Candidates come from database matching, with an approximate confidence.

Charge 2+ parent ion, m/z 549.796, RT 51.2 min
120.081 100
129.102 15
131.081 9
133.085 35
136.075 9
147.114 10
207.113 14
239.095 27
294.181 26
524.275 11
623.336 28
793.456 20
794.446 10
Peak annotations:
- y1, 147.11
- y2, 294.18
- y4, 524.28
- y5, 623.34
- y7, 793.46
- y1-H2O, 129.10
- a2, 131.08
- imm. F, 120.08
Likeliest peptide: ASFGIVTEFK
Probability correct: 99%
Modified residues: none
Formula: C52H79N11O15
Monoisotopic mass: 1097.5757 Da
Intensity explained: 70%

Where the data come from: The sample was digested using trypsin. The peptides were measured on Q Exactive.